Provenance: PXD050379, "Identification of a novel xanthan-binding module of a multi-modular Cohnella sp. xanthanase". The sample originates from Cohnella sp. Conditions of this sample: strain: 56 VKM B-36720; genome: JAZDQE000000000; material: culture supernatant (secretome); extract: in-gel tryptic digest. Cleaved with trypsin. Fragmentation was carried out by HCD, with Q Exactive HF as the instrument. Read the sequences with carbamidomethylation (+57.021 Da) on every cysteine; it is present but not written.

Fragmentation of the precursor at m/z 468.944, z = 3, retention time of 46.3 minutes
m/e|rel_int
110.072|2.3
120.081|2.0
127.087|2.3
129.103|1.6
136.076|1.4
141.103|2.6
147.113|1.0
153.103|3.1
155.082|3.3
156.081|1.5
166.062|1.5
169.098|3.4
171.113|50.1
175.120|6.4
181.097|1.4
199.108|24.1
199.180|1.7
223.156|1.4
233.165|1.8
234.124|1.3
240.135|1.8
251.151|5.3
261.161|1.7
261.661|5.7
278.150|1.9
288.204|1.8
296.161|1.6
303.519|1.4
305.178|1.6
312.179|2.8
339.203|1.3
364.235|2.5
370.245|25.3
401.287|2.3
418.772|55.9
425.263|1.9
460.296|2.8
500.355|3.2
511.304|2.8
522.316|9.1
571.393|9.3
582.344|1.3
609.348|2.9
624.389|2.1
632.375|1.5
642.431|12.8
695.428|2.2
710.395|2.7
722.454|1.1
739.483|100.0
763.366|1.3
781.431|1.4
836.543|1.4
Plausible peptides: {"IHIFLATSPIHR": "high, 90%"}
Modifications: none; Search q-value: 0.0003
Peak labels: {"110.072": "immonium H", "120.081": "immonium F", "175.120": "y1", "223.156": "a2", "251.151": "b2", "261.661": "y4++", "305.178": "y5++", "312.179": "y2", "364.235": "b3", "425.263": "y3", "511.304": "b4", "522.316": "y4", "609.348": "y5", "624.389": "b5", "695.428": "b6", "710.395": "y6", "781.431": "y7"}